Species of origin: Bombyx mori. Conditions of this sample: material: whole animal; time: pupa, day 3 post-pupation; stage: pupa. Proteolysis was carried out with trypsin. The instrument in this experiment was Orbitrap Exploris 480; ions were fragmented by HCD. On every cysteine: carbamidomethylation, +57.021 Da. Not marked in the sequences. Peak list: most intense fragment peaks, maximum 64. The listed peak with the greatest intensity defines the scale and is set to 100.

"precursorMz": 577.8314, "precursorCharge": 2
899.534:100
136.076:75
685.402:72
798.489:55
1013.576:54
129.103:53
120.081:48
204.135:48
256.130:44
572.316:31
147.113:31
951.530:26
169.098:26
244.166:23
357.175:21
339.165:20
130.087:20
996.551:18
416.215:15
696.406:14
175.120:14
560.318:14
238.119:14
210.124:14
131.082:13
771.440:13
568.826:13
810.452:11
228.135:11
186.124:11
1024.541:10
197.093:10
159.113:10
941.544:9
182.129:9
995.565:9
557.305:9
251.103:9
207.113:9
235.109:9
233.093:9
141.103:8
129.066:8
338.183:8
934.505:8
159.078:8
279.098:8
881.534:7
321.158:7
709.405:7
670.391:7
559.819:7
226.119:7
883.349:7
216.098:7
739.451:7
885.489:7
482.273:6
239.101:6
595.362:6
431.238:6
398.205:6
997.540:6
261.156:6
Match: [Acetyl]-VNTLIRPDGK (0.80); alternatively none of these (0.20)
Peak identities:
899.534:100 <y8>
136.076:75 <n/a>
685.402:72 <y6>
798.489:55 <y7>
1013.576:54 <y9>
129.103:53 <y1-H2O>
120.081:48 <n/a>
204.135:48 <y2>
256.130:44 <b2>
572.316:31 <y5>
147.113:31 <y1>
951.530:26 <b8>
169.098:26 <n/a>
244.166:23 <n/a>
357.175:21 <b3>
339.165:20 <b3-H2O>
130.087:20 <y1-NH3>
996.551:18 <y9-NH3>
416.215:15 <y4>
696.406:14 <n/a>
175.120:14 <n/a>
560.318:14 <n/a>
238.119:14 <b2-H2O>
210.124:14 <n/a>
131.082:13 <n/a>
771.440:13 <n/a>
568.826:13 <parent-H2O++>
810.452:11 <n/a>
228.135:11 <a2>
186.124:11 <y2-H2O>
1024.541:10 <n/a>
197.093:10 <n/a>
159.113:10 <n/a>
941.544:9 <n/a>
182.129:9 <n/a>
995.565:9 <y9-H2O>
557.305:9 <n/a>
251.103:9 <n/a>
207.113:9 <n/a>
235.109:9 <n/a>
233.093:9 <n/a>
141.103:8 <n/a>
129.066:8 <n/a>
338.183:8 <n/a>
934.505:8 <b8-NH3>
159.078:8 <n/a>
279.098:8 <n/a>
881.534:7 <n/a>
321.158:7 <n/a>
709.405:7 <n/a>
670.391:7 <n/a>
559.819:7 <n/a>
226.119:7 <n/a>
883.349:7 <n/a>
216.098:7 <internal-NT>
739.451:7 <b6>
885.489:7 <n/a>
482.273:6 <internal-IRPD>
239.101:6 <b2-NH3>
595.362:6 <n/a>
431.238:6 <n/a>
398.205:6 <y4-H2O>
997.540:6 <n/a>
261.156:6 <n/a>